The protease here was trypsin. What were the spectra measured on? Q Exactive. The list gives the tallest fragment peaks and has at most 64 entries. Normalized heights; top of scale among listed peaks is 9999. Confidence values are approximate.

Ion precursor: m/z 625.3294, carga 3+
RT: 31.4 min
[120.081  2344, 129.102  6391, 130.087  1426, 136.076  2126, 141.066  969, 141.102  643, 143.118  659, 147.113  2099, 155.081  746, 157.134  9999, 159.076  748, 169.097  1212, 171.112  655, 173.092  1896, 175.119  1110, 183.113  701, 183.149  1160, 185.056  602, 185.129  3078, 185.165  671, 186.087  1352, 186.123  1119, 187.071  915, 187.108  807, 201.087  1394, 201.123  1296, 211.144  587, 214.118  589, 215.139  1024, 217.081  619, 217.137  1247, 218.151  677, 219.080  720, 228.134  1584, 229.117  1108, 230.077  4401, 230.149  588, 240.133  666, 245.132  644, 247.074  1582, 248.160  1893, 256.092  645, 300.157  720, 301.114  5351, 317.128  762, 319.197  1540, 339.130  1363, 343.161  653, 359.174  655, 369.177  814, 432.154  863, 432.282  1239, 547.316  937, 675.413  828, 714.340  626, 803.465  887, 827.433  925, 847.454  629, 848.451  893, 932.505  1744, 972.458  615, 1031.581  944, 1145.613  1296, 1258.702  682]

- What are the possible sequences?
  - ALDNAMLNVEQKDIATK, probability 99%

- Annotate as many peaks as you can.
  y1	147.113
y2	248.160
y3	319.197
y4	432.282
y5	547.316
y6	675.413
y7	803.465
y8	932.505
y9	1031.581
y10	1145.613
y11	1258.702
b2	185.129
b3	300.157
y1-H2O	129.102
y1-NH3	130.087
y2-H2O	230.149
a2	157.134
internal DNA	301.114
internal NAM	317.128
internal LDN	343.161
internal MLN	359.174
internal DNAM	432.154